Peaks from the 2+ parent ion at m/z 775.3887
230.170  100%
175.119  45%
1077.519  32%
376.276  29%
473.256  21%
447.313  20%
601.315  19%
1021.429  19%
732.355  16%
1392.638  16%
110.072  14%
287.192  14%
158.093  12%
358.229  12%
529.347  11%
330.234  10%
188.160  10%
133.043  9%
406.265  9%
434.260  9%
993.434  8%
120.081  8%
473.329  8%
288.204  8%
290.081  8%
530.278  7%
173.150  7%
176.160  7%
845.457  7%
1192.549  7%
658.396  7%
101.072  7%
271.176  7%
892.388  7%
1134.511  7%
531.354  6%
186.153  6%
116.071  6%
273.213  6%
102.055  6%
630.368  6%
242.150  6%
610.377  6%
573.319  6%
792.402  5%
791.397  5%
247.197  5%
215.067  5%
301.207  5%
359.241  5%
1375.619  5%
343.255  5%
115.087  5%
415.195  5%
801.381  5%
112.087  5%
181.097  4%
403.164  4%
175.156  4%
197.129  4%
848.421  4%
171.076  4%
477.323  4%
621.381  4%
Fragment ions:
- 175.119: y1
- 288.204: y2
- 529.347: y4
- 1077.519: y9
- 1192.549: y10
- 358.229: b1
- 473.256: b2
- 530.278: b3
- 601.315: b4
- 732.355: b5
- 892.388: b6
- 1021.429: b7
- 1134.511: b8
- 158.093: y1-NH3
- 271.176: y2-NH3
- 330.234: a1
- 573.319: a4
- 993.434: a7
- 403.164: int(C[Carbamidomethyl]EL)
- 101.072: Q immonium
- 102.055: E immonium
- 112.087: R-NH3 immonium
- 133.043: C(cam) immonium
- 230.170: tag ion
Proposed sequence: [TMT6plex]-QDGAMC[Carbamidomethyl]ELQIR
Confidence: 99%
Modifications: a TMT 6/10/11-plex tag on the N-terminus and carbamidomethylation on C6; Calculated monoisotopic mass: 1548.7591 Da; Precursor mass error: +2.4 ppm; Bonds covered: 10 of 10; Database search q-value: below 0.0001; Protein's organism: Mus musculus; Precursor neutral mass: 1548.763 Da; Order not shown by the fragments: none

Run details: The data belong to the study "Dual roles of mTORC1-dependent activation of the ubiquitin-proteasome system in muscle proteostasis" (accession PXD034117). Species sampled: Mus musculus. Conditions of this sample: material: skeletal muscle. Proteins were cut into peptides with trypsin. The instrument in this experiment was Q Exactive HF.